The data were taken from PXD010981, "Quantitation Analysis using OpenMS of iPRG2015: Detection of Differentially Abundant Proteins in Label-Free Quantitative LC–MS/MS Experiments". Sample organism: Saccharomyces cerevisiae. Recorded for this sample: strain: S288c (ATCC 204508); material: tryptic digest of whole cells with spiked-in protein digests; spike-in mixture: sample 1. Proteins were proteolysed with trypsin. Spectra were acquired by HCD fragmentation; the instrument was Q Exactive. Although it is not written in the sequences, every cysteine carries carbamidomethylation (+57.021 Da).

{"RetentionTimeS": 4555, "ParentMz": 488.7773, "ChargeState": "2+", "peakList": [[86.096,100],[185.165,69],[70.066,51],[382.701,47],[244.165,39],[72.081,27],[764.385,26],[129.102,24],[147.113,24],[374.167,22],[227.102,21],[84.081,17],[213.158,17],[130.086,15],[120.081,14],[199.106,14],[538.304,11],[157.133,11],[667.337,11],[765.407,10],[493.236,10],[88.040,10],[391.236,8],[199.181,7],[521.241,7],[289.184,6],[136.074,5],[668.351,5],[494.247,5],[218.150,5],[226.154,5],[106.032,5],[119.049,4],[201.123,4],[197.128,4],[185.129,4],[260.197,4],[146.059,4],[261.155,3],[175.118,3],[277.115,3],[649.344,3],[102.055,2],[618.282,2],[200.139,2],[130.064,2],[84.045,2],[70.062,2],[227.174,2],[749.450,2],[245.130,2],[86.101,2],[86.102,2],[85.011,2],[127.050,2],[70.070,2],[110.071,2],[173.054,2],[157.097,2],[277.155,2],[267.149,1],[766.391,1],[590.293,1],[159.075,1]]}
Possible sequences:
1. LVPEFFPK (firm, 99%)
Molecular formula: C50H73N9O11
Calculated mass: 975.5430 Da
Error: -3.0 ppm
Intensity explained: 81%
Bonds covered: 6 of 7
Protein's organism: Saccharomyces cerevisiae
Neutral mass: 975.540 Da
Order not shown by the fragments: L1-V2
Marked peaks:
- Imm-L/I, 86.096
- a2, 185.165
- Imm-P, 70.066
- y6(2+), 382.701
- y2, 244.165
- Imm-V, 72.081
- y6, 764.385
- y1-18, 129.102
- y1, 147.113
- int PEF, 374.167
- int PE, 227.102
- Imm-K-17, 84.081
- b2, 213.158
- y1-17, 130.086
- Imm-F, 120.081
- int PE-28, 199.106
- y4, 538.304
- y5, 667.337
- y3, 391.236
- int PEFF, 521.241
- y2-18, 226.154
- int VP, 197.128
- int EF, 277.115
- y5-18, 649.344
- Imm-E, 102.055
- Imm-E-18, 84.045